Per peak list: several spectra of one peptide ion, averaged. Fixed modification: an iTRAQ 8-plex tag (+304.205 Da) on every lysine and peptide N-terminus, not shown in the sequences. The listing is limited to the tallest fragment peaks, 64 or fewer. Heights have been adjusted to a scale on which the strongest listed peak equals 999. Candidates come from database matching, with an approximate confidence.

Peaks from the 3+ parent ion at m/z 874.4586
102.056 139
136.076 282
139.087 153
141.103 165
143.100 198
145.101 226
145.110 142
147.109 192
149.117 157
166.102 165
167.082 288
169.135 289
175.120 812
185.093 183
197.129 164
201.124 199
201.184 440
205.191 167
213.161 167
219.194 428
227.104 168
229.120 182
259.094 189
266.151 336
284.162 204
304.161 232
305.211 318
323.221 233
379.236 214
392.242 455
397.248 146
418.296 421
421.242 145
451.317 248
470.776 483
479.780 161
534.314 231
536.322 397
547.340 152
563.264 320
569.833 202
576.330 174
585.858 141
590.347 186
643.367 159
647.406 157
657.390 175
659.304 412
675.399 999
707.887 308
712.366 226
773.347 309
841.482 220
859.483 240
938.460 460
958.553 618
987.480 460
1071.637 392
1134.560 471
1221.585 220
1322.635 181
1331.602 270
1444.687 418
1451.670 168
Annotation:
175.120 y1 +R
304.161 y2 +E
659.304 y5 +PEE
773.347 y6 +N
987.480 y8 +IT
1134.560 y9 +F
1221.585 y10 +S
1322.635 y11 +T
1451.670 y12 +E
392.242 b1 +S
576.330 b3 +PS
675.399 b4 +V
859.483 b6 +PS
958.553 b7 +V
1071.637 b8 +L
657.390 b4-H2O
841.482 b6-H2O
647.406 a4
266.151 int(PSV-H2O)
284.162 int(PSV)
397.248 int(PSVL)
102.056 Imm-E
305.211 whole tag
Top hit: SPSVPSVLVETSFITNPEEER
Certainty: confident
PTMs: only the fixed ones | Chemical formula: C108[13C]7H185N28[15N]O40 | Share of listed intensity explained: 44% | Cleavages seen: 15 of 20 | Organism: Escherichia coli | Stretches of unproven order: P2-S3, P5-S6, I14-T15, P17-E19

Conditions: Taxon: Escherichia coli. Precursor fragmentation: HCD.